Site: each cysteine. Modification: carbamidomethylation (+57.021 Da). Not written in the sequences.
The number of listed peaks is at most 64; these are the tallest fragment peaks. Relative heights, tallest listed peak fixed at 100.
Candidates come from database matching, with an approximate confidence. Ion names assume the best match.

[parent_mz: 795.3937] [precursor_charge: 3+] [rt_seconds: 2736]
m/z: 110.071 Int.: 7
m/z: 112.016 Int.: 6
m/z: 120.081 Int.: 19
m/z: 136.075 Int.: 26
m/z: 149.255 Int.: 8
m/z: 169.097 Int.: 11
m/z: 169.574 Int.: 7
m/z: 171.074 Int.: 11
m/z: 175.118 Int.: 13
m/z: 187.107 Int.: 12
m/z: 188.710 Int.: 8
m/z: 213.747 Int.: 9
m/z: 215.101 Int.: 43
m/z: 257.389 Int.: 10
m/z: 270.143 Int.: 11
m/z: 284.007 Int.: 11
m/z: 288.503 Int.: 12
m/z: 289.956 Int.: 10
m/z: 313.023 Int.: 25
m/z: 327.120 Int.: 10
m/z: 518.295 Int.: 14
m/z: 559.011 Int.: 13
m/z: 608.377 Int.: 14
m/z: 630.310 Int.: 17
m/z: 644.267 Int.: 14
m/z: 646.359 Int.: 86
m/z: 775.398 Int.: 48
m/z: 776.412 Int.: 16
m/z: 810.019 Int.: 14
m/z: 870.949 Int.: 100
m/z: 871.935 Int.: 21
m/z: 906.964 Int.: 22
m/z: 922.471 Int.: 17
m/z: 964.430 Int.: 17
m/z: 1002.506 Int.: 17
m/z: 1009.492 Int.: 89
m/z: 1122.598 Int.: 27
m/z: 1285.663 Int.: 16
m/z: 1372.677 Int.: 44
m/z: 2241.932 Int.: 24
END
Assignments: 120.08 = Imm-F | 136.08 = Imm-Y | 169.10 = int. PA | 187.11 = a2+ | 215.10 = b2+ | 518.30 = y4+ | 646.36 = y6+ | 775.40 = y7+ | 870.95 = y16++ | 922.47 = y8+ | 1009.49 = y9+ | 1122.60 = y10+ | 1285.66 = y11+ | 1372.68 = y12+
Peptide call: VDVGGSEPASLSYLSFEGATKRN (90%)
PTMs: none
Calculated monoisotopic mass: 2383.1656 Da
Precursor error: -2.6 ppm
Bond coverage: 10 of 22
Species: Homo sapiens
Order not shown by the fragments: V1-D2, V3-E7, P8-L11, G18-A19, T20-N23

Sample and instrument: The analysed material came from Homo sapiens. Fragmentation was carried out by HCD.